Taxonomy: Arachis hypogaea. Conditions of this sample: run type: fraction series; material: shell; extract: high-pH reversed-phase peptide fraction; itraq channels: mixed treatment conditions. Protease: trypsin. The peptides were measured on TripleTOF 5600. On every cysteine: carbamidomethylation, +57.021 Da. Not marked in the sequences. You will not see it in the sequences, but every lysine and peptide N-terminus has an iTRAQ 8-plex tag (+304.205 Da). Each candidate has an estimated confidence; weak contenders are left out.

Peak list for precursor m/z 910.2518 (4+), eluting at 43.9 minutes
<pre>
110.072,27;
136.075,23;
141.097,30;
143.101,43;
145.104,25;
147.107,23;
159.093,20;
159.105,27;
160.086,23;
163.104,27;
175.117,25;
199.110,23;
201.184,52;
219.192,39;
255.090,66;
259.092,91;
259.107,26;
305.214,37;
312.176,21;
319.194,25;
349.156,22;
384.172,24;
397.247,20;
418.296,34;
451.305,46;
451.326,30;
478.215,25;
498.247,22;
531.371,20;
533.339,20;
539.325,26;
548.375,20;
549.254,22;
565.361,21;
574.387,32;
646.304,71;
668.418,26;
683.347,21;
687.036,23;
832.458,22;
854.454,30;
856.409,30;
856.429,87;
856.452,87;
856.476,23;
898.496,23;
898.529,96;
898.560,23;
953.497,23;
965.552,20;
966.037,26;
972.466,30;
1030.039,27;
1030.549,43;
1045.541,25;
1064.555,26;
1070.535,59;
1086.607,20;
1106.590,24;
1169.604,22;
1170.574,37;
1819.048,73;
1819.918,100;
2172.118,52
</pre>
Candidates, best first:
  ILHSGKPDNLMDEIPTVVVDPLPAGMDR	strong, 90%
Molecular formula: C146[13C]14H265N41[15N]2O48S2; Cleavages seen: 12 of 27; Source protein: Hydroxyproline O-arabinosyltransferase-like domain-containing protein (Ahy_A08g040542, A0A445C049); Species: Arachis hypogaea
Peak labels:
<pre>
110.072,27 Imm-H;
136.075,23 n/a;
141.097,30 n/a;
143.101,43 n/a;
145.104,25 n/a;
147.107,23 n/a;
159.093,20 n/a;
159.105,27 n/a;
160.086,23 n/a;
163.104,27 n/a;
175.117,25 y1;
199.110,23 n/a;
201.184,52 n/a;
219.192,39 n/a;
255.090,66 n/a;
259.092,91 n/a;
259.107,26 n/a;
305.214,37 cleaved tag;
312.176,21 n/a;
319.194,25 n/a;
349.156,22 n/a;
384.172,24 n/a;
397.247,20 int(PTVV);
418.296,34 b1;
451.305,46 n/a;
451.326,30 n/a;
478.215,25 y4;
498.247,22 n/a;
531.371,20 b2;
533.339,20 n/a;
539.325,26 n/a;
548.375,20 n/a;
549.254,22 y5;
565.361,21 n/a;
574.387,32 n/a;
646.304,71 y6;
668.418,26 n/a;
683.347,21 n/a;
687.036,23 b13+++;
832.458,22 n/a;
854.454,30 n/a;
856.409,30 n/a;
856.429,87 y8;
856.452,87 n/a;
856.476,23 n/a;
898.496,23 n/a;
898.529,96 n/a;
898.560,23 n/a;
953.497,23 n/a;
965.552,20 b12++;
966.037,26 n/a;
972.466,30 n/a;
1030.039,27 b13++;
1030.549,43 b13++ M+1;
1045.541,25 n/a;
1064.555,26 n/a;
1070.535,59 y10;
1086.607,20 b14++;
1106.590,24 n/a;
1169.604,22 y11;
1170.574,37 n/a;
1819.048,73 n/a;
1819.918,100 n/a;
2172.118,52 n/a
</pre>